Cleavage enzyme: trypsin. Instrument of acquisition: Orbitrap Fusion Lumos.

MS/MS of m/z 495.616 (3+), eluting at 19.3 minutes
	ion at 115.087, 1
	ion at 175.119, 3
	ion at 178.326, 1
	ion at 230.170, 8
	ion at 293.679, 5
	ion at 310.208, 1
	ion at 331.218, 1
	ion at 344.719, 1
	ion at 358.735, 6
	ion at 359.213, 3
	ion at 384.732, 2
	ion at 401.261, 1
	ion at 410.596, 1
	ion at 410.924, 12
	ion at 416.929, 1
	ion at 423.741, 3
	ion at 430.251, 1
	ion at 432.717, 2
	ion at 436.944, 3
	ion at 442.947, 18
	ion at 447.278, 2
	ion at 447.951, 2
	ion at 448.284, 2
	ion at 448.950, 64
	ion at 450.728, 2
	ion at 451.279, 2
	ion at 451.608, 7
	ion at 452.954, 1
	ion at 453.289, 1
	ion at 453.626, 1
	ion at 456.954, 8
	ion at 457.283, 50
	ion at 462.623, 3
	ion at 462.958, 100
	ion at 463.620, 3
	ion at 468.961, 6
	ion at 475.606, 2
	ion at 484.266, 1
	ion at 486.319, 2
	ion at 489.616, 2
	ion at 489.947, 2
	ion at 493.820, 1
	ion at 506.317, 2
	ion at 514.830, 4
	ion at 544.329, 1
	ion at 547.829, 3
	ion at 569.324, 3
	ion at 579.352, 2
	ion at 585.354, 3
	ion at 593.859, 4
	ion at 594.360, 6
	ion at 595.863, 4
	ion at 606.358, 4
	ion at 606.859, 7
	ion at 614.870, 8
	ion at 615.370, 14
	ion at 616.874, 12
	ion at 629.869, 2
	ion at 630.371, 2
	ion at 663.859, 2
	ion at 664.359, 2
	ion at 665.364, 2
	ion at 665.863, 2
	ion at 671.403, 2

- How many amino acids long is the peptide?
  Number of residues: 8.

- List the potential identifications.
  [+229.1629]-EARLS[+79.9663]SK[+229.1629]R 0.95

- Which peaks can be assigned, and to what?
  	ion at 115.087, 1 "none"
	ion at 175.119, 3 "y1"
	ion at 178.326, 1 "none"
	ion at 230.170, 8 "tag ion"
	ion at 293.679, 5 "b3++"
	ion at 310.208, 1 "y3++"
	ion at 331.218, 1 "a1"
	ion at 344.719, 1 "y4-H3PO4++"
	ion at 358.735, 6 "none"
	ion at 359.213, 3 "b1"
	ion at 384.732, 2 "b5-H3PO4++"
	ion at 401.261, 1 "y5-H3PO4++"
	ion at 410.596, 1 "none"
	ion at 410.924, 12 "none"
	ion at 416.929, 1 "none"
	ion at 423.741, 3 "none"
	ion at 430.251, 1 "b2"
	ion at 432.717, 2 "none"
	ion at 436.944, 3 "none"
	ion at 442.947, 18 "none"
	ion at 447.278, 2 "none"
	ion at 447.951, 2 "none"
	ion at 448.284, 2 "none"
	ion at 448.950, 64 "none"
	ion at 450.728, 2 "none"
	ion at 451.279, 2 "none"
	ion at 451.608, 7 "none"
	ion at 452.954, 1 "none"
	ion at 453.289, 1 "none"
	ion at 453.626, 1 "none"
	ion at 456.954, 8 "none"
	ion at 457.283, 50 "none"
	ion at 462.623, 3 "none"
	ion at 462.958, 100 "precursor-H3PO4+++"
	ion at 463.620, 3 "none"
	ion at 468.961, 6 "none"
	ion at 475.606, 2 "none"
	ion at 484.266, 1 "none"
	ion at 486.319, 2 "none"
	ion at 489.616, 2 "precursor-H2O+++"
	ion at 489.947, 2 "precursor-H2O+++ M+1"
	ion at 493.820, 1 "none"
	ion at 506.317, 2 "none"
	ion at 514.830, 4 "y7-H3PO4++"
	ion at 544.329, 1 "none"
	ion at 547.829, 3 "none"
	ion at 569.324, 3 "b3-NH3"
	ion at 579.352, 2 "none"
	ion at 585.354, 3 "none"
	ion at 593.859, 4 "none"
	ion at 594.360, 6 "none"
	ion at 595.863, 4 "none"
	ion at 606.358, 4 "none"
	ion at 606.859, 7 "none"
	ion at 614.870, 8 "none"
	ion at 615.370, 14 "none"
	ion at 616.874, 12 "none"
	ion at 629.869, 2 "none"
	ion at 630.371, 2 "none"
	ion at 663.859, 2 "none"
	ion at 664.359, 2 "none"
	ion at 665.364, 2 "none"
	ion at 665.863, 2 "none"
	ion at 671.403, 2 "none"

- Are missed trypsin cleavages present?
  The chain stayed uncut after R3 and K7, which makes 2.